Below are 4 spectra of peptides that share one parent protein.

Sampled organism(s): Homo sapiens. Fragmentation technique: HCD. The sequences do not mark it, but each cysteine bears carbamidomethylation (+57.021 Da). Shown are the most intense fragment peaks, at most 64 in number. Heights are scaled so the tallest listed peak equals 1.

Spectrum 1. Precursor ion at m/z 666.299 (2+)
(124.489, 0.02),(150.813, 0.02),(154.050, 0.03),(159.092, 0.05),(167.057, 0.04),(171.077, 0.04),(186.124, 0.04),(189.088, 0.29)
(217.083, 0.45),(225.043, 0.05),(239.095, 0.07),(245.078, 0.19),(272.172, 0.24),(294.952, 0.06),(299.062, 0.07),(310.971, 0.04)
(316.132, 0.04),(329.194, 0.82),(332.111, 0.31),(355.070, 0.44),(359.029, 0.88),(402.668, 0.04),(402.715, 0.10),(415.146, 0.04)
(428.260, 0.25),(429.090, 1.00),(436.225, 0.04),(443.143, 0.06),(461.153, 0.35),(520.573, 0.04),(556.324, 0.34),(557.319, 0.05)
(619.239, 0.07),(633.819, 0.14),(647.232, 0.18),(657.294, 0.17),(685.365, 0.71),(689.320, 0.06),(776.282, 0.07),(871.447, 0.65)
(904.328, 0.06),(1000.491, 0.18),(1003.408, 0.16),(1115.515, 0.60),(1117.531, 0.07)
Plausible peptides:
- SEDEWEQVGPR (0.99)
Fragment assignments:
ion	m/z
imm(W)	159.092
a2	189.088
b2	217.083
int. ED	245.078
y2	272.172
int. EW	316.132
y3	329.194
b3	332.111
y4	428.260
y7^2	436.225
b4-18	443.143
b4	461.153
y5	556.324
a5	619.239
b5	647.232
prec-18^2	657.294
y6	685.365
b6	776.282
y7	871.447
b7	904.328
y8	1000.491
b8	1003.408
y9	1115.515

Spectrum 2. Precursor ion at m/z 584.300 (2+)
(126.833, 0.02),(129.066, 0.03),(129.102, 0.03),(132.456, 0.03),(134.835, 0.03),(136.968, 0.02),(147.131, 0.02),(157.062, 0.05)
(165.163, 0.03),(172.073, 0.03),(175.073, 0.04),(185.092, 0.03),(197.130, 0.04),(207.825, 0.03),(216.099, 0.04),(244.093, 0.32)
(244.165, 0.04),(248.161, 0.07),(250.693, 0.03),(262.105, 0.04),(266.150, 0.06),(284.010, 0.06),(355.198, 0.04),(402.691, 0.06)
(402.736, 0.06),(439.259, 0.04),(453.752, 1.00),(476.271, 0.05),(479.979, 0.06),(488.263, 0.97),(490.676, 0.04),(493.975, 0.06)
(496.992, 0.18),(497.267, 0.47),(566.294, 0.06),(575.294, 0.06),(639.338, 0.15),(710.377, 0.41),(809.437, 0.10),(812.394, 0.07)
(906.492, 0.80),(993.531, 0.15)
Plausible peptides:
- SSSPVAYVETK (0.99)
Fragment assignments:
ion	m/z
y1-18	129.102
b2-18	157.062
b2	175.073
int. SP	185.092
int. PV	197.130
b3-18	244.093
y2	248.161
b3	262.105
int. SPVA	355.198
y8^2	453.752
y4	476.271
y9-18^2	488.263
y9^2	497.267
prec-18^2	575.294
y5	639.338
y6	710.377
y7	809.437
y8	906.492
y9	993.531

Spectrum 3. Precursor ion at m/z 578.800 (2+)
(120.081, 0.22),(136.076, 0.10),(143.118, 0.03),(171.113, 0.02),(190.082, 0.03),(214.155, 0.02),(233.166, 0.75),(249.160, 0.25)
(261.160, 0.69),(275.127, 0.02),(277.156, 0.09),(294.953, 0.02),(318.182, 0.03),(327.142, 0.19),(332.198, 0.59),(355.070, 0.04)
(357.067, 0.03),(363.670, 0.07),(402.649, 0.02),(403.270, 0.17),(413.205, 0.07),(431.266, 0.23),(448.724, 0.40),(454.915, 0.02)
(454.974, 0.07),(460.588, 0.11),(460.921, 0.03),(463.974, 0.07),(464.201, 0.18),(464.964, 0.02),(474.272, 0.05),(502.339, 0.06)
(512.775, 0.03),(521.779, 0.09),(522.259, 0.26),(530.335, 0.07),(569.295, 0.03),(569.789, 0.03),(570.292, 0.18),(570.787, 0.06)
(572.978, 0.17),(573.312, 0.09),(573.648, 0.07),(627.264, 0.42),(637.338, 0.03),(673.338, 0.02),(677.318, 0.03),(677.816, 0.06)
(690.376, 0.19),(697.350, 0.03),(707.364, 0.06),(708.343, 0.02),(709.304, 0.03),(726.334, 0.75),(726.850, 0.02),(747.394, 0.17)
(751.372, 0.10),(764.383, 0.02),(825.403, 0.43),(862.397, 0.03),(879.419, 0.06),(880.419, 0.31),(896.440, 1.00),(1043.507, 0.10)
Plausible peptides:
- LFAVVYHHGN (0.99)
Fragment assignments:
ion	m/z
imm(F)	120.081
imm(Y)	136.076
int. AV-28	143.118
int. AV	171.113
y2	190.082
a2	233.166
b2	261.160
int. HH	275.127
int. FAV	318.182
y3	327.142
b3	332.198
y6^2	363.670
a4	403.270
y7^2	413.205
b4	431.266
y8^2	448.724
y4	464.201
a5	502.339
b9^2	512.775
y9^2	522.259
b5	530.335
prec-17^2	570.292
y5	627.264
y6-17	709.304
y6	726.334
y7	825.403
y8-17	879.419
y8	896.440
y9	1043.507

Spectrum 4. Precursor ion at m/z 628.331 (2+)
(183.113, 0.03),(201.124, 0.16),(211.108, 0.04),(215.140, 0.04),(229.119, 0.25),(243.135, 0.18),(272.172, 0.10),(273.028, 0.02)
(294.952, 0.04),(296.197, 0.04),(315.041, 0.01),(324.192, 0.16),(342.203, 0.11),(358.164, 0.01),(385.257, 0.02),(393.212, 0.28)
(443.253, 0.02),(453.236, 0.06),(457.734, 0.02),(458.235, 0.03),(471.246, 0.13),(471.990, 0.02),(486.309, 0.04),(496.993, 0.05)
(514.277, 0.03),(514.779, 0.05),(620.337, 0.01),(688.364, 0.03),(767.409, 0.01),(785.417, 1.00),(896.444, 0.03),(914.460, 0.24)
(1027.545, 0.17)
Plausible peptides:
- EVIEPSDTLPR (0.99)
Fragment assignments:
ion	m/z
a2	201.124
b2-18	211.108
int. TL	215.140
b2	229.119
int. IE	243.135
y2	272.172
b3-18	324.192
b3	342.203
y3	385.257
y7^2	393.212
a4	443.253
b4-18	453.236
y8^2	457.734
b4	471.246
y4	486.309
y9^2	514.277
y6	688.364
y7-18	767.409
y7	785.417
y8-18	896.444
y8	914.460
y9	1027.545

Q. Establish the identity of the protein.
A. Ubiquitin carboxyl-terminal hydrolase 10 (USP10, Q14694).

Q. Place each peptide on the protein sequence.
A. EVIEPSDTLPR (63-73), SSSPVAYVETK (353-363), SEDEWEQVGPR (576-586), LFAVVYHHGN (734-743).

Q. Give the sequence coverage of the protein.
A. 43 of the 798 residues, or 5%.